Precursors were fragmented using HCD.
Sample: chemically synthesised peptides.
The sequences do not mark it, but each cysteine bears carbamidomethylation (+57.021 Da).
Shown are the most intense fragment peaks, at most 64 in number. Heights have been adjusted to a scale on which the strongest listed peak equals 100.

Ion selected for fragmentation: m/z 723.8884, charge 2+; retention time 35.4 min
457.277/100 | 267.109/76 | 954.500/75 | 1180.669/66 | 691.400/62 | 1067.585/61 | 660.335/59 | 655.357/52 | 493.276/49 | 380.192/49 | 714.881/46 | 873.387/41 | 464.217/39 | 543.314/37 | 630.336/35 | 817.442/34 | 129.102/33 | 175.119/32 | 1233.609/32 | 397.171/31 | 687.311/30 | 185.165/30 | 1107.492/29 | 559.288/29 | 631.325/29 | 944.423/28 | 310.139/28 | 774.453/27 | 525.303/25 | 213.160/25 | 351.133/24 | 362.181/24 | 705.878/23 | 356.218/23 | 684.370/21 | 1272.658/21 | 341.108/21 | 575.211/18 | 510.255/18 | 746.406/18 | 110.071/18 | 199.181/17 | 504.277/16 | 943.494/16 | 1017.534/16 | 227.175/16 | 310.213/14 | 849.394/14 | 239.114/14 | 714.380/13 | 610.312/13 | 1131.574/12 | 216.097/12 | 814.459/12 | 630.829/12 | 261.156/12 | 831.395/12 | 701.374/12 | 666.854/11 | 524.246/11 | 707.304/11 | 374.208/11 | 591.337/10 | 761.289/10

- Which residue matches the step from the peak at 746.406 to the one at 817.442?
  Delta = 71.036; match: alanine (A) (residue mass 71.037).

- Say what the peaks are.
  y1 +R at 175.119; y4 +TLD at 504.277; y6 +LE at 746.406; y7 +A at 817.442; y8 +H at 954.500; y9 +L at 1067.585; y10 +I at 1180.669; y11++ +E at 655.357; b2 +HE at 267.109; b3 +I at 380.192; b4 +L at 493.276; b5 +H at 630.336; b6 +A at 701.374; b7 +L at 814.459; b8 +E at 943.494; b11 +TLD at 1272.658; b3-H2O at 362.181; a2 at 239.114; parent-H2O++ at 714.881; EIL internal at 356.218; imm(H) at 110.071

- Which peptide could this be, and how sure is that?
  * HEILHALETLDR: secure

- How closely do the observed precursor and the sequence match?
  Calc. m/z 723.8886, error -0.3 ppm.

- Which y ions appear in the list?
  y1, y4, y6, y7, y8, y9, y10 and y11.

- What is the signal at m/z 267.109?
  m/z 267.109 corresponds to b2, i.e. the first 2 residues (HE), charge 1+.